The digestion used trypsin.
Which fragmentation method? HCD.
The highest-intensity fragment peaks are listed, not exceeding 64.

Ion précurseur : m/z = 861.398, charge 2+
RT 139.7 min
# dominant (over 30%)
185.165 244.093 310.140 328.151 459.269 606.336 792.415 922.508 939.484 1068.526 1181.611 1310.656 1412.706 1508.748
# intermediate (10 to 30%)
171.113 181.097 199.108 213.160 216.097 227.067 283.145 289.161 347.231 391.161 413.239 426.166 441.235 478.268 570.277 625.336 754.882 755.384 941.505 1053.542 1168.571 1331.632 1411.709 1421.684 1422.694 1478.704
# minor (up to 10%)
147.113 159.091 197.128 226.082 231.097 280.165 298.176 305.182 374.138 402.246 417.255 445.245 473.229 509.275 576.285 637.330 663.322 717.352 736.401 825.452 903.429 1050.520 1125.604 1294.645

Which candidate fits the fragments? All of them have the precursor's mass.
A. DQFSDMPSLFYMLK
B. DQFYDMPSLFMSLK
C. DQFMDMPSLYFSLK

B, namely DQFYDMPSLFMSLK. The number of matched b and y ions is 5 for A, 12 for B and 6 for C.

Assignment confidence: confident
Annotation: {"244.093": "b2", "922.508": "y8", "1168.571": "y10", "391.161": "b3", "1053.542": "y9", "1331.632": "y11", "625.336": "y5", "426.166": "internal FYD", "227.067": "b2-NH3", "478.268": "y4", "1478.704": "y12", "216.097": "a2", "347.231": "y3", "147.113": "y1", "825.452": "y7", "576.285": "internal PSLFM", "445.245": "internal PSLF", "226.082": "b2-H2O", "374.138": "b3-NH3", "280.165": "internal PSL-H2O", "298.176": "internal PSL"}
Probably co-isolated: VIPTEIEFWFGLGGR (2+, m/z 860.96): b2 213.160, y3 289.161, y4 402.246, y5 459.269, y6 606.336, y7 792.415, y8 939.484, y9 1068.526, y10 1181.611, y11 1310.656, y13 1508.748